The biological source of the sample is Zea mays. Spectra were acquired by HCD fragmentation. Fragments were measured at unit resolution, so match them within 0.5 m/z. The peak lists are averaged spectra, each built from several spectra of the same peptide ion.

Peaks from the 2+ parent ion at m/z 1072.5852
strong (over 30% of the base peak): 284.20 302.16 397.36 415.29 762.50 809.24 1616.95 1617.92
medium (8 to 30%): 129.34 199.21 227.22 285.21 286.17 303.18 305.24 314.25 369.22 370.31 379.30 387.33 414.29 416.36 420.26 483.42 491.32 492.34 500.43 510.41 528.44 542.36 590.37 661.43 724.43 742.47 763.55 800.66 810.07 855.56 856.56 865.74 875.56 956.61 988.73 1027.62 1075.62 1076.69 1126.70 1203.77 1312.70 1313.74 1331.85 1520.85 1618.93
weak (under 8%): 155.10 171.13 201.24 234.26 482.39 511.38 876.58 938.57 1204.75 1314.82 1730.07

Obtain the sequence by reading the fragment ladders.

Since the precursor at m/z 1072.5852 has charge 2+, its neutral mass is 2143.156 Da.

Series: y; read from: C-terminus; start: water plus a proton (19.018):
y2 234.26: +215.24 = possibly K/Q + S, or N + T (order not shown)
y3 305.24: +70.98 = A
y4 420.26: +115.02 = D
y5 491.32: +71.06 = A
y6 590.37: +99.05 = V
y7 661.43: +71.06 = A
y8 762.50: +101.07 = T
y9 875.56: +113.06 = L/I
y10 988.73: +113.17 = L/I
y11 1075.62: +86.89 = S
y12 1203.77: +128.15 = K/Q
y13 1331.85: +128.08 = K/Q
y 1616.95: +285.10 = possibly E + R, or V + W (order not shown)
y 1730.07: +113.12 = L/I
Between the last y ion and the whole peptide (MH+): 414.09 = an unread stretch

b ions, from the N-terminus, starting at a proton (1.007):
b 302.16: +301.15 = possibly D + W (order not shown)
b 415.29: +113.13 = L/I
b 528.44: +113.15 = L/I

That gives <gap 301.15>LL<gap 285.10>(K/Q)(K/Q)SLLTAVADA<gap 215.24>; these steps do not settle the rest. Any L could be I.

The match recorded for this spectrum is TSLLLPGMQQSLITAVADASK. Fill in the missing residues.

The gap of 301.15 is TSL, calculated 301.164.
The gap of 285.10 is PGM, calculated 285.115.
The gap of 215.24 is SK, calculated 215.127.
Whole peptide: calculated 2143.156 Da, measured 2143.156.

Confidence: very strong
Explained peaks:
| m/z | ion |
|---|---|
| 234.26 | y2 |
| 305.24 | y3 |
| 420.26 | y4 |
| 491.32 | y5 |
| 590.37 | y6 |
| 661.43 | y7 |
| 762.50 | y8 |
| 875.56 | y9 |
| 988.73 | y10 |
| 1075.62 | y11 |
| 1203.77 | y12 |
| 1331.85 | y13 |
| 1616.95 | y16 |
| 809.24 | y16²⁺ |
| 1730.07 | y17 |
| 865.74 | y17²⁺ |
| 302.16 | b3 |
| 415.29 | b4 |
| 528.44 | b5 |
| 171.13 | b2-H2O |
| 284.20 | b3-H2O |
| 397.36 | b4-H2O |
| 510.41 | b5-H2O |
| 387.33 | a4 |
| 500.43 | a5 |
| 416.36 | b4 iso1 |
| 763.55 | y8 iso1 |
| 876.58 | y9 iso1 |
| 1076.69 | y11 iso1 |
| 1204.75 | y12 iso1 |
| 1617.92 | y16 iso1 |